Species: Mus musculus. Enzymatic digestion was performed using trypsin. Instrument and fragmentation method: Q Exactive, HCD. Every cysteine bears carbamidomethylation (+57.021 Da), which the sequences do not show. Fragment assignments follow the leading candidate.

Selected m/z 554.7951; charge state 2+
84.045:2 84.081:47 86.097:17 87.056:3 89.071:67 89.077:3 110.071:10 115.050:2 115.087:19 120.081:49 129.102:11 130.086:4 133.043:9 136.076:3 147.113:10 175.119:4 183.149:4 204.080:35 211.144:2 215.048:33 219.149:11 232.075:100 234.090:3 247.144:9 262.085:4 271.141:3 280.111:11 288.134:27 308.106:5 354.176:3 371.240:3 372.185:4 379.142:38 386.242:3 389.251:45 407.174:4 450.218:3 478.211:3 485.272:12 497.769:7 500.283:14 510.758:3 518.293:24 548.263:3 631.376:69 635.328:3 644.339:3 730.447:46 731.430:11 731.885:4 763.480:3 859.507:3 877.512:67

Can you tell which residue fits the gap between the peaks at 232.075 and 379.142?
They sit 147.067 apart, and that matches phenylalanine (F) (residue mass 147.068).

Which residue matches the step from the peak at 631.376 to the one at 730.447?
The distance between the peaks is 99.071, which fits the residue mass of valine (V), 99.068.

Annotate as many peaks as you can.
147.113 (y1 +K); 389.251 (y2 +K[+114.0429]); 518.293 (y3 +E); 631.376 (y4 +L); 730.447 (y5 +V); 877.512 (y6 +F); 232.075 (b2 +AC); 379.142 (b3 +F); 478.211 (b4 +V); 129.102 (y1-H2O); 130.086 (y1-NH3); 371.240 (y2-H2O); 500.283 (y3-H2O); 859.507 (y6-H2O); 510.758 (y7-NH3 2+); 204.080 (a2); 450.218 (a4); 219.149 (int FV-CO); 247.144 (int FV); 280.111 (int CF-CO); 308.106 (int CF); 354.176 (int EK[+114.0429]-H2O); 372.185 (int EK[+114.0429]); 407.174 (int CFV); 485.272 (int LEK[+114.0429]); 84.045 (immonium E-H2O); 84.081 (immonium K-NH3); 86.097 (immonium L/I); 120.081 (immonium F); 133.043 (immonium C(cam))

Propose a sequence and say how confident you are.
ACFVLEK[+114.0429]K - 99%

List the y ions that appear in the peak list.
y1, y2, y3, y4, y5 and y6.

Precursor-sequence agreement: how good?
That is an error of +0.9 ppm, since the calculated m/z is 554.7946.

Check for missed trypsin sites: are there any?
It has none.

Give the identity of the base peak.
The peak at m/z 232.075 comes from b2, that is, the first 2 residues (AC), charge 1+.